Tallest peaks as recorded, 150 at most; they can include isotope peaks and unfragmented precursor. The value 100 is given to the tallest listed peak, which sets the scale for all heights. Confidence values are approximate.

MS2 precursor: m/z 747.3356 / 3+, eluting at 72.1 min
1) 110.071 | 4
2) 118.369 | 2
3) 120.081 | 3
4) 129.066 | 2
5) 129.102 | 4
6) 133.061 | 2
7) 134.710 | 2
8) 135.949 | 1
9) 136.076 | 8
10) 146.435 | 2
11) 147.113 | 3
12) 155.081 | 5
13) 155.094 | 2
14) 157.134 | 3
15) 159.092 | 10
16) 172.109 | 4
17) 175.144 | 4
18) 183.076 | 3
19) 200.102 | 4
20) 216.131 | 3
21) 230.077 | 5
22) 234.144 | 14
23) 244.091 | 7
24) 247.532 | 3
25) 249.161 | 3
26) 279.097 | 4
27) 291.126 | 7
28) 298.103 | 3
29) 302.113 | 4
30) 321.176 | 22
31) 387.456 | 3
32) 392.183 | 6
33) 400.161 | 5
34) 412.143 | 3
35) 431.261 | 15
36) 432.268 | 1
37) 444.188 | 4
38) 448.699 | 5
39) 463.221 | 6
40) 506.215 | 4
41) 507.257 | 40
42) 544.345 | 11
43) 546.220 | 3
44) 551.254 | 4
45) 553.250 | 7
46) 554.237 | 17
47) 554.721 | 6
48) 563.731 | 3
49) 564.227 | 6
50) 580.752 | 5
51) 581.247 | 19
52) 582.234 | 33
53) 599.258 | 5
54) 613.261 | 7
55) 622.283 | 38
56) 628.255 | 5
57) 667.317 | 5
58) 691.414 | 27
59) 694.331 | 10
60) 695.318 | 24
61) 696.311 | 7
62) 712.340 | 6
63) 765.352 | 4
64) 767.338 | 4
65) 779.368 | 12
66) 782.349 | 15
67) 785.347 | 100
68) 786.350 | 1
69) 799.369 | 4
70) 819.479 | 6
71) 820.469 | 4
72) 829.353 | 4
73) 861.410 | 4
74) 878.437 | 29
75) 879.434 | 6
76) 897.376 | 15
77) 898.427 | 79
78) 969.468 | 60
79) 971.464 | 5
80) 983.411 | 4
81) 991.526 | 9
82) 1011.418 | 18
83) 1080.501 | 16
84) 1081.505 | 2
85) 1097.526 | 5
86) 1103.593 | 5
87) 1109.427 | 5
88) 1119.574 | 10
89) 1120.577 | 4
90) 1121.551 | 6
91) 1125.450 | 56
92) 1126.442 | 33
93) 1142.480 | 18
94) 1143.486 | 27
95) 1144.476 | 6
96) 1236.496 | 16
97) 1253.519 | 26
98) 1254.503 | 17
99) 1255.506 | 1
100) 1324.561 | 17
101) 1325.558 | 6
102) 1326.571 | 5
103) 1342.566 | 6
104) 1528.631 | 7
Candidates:
* QADFHISDNDQALYDWSSK [0.99]
Mods: none; Formula: C98H138N26O35; Precursor error: +1.4 ppm; Explained intensity: 67%; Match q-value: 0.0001; Protein match: Putative NAD(P)H nitroreductase SAV2523 (SAV2523, Q99RB2); Protein positions: 124-142; Organism: Staphylococcus aureus; Measured neutral mass: 2238.985 Da; Cleavage: one end was not made by the enzyme
Ion assignments: {"110.07": "H immonium", "120.08": "F immonium", "129.10": "y1-H2O", "136.08": "Y immonium", "147.11": "y1", "159.09": "W immonium", "172.11": "a2", "183.08": "b2-NH3", "200.10": "b2", "216.13": "y2-H2O", "230.08": "internal DN", "234.14": "y2", "244.09": "internal DQ", "279.10": "internal YD", "291.13": "b5-H2O++", "298.10": "b3-NH3", "302.11": "internal DW", "321.18": "y3", "392.18": "internal LYD", "400.16": "internal DFH", "444.19": "b4-H2O", "448.70": "b8-H2O++", "463.22": "internal ALYD", "506.22": "b9-NH3++", "507.26": "y4", "563.73": "b10-NH3++", "581.25": "b5-H2O", "582.23": "b5-NH3", "599.26": "b5", "622.28": "y5", "694.33": "b6-H2O", "695.32": "b6-NH3", "712.34": "b6", "767.34": "y6-H2O", "782.35": "b7-NH3", "785.35": "y6", "786.35": "y6 iso1", "799.37": "b7", "897.38": "b8-NH3", "898.43": "y7", "969.47": "y8", "1011.42": "b9-NH3", "1080.50": "y9-NH3", "1081.51": "y9-NH3 iso1", "1097.53": "y9", "1125.45": "b10-H2O", "1253.52": "b11-H2O", "1254.50": "b11-NH3", "1255.51": "b11-NH3 iso1", "1324.56": "b12-H2O", "1325.56": "b12-H2O iso1", "1326.57": "b12-H2O iso2", "1342.57": "b12"}

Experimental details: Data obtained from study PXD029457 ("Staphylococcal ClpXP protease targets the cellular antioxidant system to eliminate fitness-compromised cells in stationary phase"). In terms of species, the sample is from Staphylococcus aureus. Enzymatic digestion was performed using trypsin. Mass spectrometer: Orbitrap Fusion Lumos.